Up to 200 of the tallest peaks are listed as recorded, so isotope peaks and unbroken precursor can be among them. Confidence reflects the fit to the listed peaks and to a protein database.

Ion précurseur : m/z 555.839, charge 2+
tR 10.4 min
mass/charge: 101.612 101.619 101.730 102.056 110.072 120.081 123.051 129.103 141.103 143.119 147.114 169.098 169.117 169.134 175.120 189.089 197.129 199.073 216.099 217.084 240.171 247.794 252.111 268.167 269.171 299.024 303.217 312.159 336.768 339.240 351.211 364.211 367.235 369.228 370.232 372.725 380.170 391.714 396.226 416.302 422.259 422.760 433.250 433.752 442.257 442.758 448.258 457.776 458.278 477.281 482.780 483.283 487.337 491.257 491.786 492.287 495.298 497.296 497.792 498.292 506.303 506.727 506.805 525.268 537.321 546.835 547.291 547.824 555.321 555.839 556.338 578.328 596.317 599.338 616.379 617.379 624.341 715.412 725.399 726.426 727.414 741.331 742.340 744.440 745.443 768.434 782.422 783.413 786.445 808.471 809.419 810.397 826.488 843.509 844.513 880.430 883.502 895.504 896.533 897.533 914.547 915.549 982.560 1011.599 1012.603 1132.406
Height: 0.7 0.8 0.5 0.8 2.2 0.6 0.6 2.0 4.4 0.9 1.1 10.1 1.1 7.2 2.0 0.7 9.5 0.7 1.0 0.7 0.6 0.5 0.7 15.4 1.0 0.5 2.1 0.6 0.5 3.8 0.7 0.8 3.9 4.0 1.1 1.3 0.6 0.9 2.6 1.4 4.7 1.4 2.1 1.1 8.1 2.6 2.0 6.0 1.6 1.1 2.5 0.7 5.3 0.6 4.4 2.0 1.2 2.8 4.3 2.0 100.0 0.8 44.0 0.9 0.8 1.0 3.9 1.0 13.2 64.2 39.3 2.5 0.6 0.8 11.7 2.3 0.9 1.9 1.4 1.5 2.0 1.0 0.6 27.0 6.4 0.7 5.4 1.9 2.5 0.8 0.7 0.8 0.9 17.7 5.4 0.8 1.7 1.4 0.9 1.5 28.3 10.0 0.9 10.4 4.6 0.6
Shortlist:
* VPAVQEAIRK: very strong, 99%
Chemical formula: C49H87N15O14
Calculated mass: 1109.6557 Da
Matched intensity: 84%
Protein: Chaperone protein DnaK (dnaK, A0A8S0WDN3)
Location: 317-326
Taxon: Acididesulfobacillus acetoxydans
Residues whose order the peaks leave open: none
Annotated peaks: 147.114 is y1, 303.217 is y2, 416.302 is y3, 487.337 is y4, 616.379 is y5, 744.440 is y6, 372.725 is y6++, 843.509 is y7, 422.259 is y7++, 914.547 is y8, 457.776 is y8++, 1011.599 is y9, 506.303 is y9++, 197.129 is b2, 268.167 is b3, 367.235 is b4, 495.298 is b5, 624.341 is b6, 482.780 is b9++, 129.103 is y1-H2O, 726.426 is y6-H2O, 727.414 is y6-NH3, 364.211 is y6-NH3++, 826.488 is y7-NH3, 896.533 is y8-H2O, 497.296 is y9-H2O++, 497.792 is y9-NH3++, 477.281 is b5-H2O, 169.134 is a2, 240.171 is a3, 339.240 is a4, 546.835 is precursor-H2O++, 555.839 is precursor++, 141.103 is internal PA-CO, 169.098 is internal PA, 396.226 is internal PAVQ, 525.268 is internal PAVQE, 102.056 is Imm-E, 269.171 is b3 isotope, 422.760 is y7++ isotope, 458.278 is y8++ isotope, 483.283 is b9++ isotope, 498.292 is y9-NH3++ isotope, 506.805 is y9++ isotope, 556.338 is precursor++ isotope, 617.379 is y5 isotope, 745.443 is y6 isotope, 844.513 is y7 isotope, 915.549 is y8 isotope, 1012.603 is y9 isotope
Likely co-fragmented peptide: ESLGFTSSKR/2 at m/z 556.30, with 175.120 is y1, 217.084 is b2, 578.328 is y5, 725.399 is y6, 782.422 is y7, 895.504 is y8

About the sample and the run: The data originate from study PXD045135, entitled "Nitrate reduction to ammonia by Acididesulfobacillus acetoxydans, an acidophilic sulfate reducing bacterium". Source species: Acididesulfobacillus acetoxydans. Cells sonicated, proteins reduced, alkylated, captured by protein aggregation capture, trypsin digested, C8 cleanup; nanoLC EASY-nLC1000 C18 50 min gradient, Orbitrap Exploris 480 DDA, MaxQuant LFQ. The sample: strain: DSM 29876; material: cells; medium: anoxic basal medium with glycerol and yeast extract; time: mid-exponential phase; treatment: sulfate as electron acceptor (20 mM sulfate). Enzymatic digestion was performed using trypsin. Instrument used: Orbitrap Exploris 480. Fragmentation used: HCD.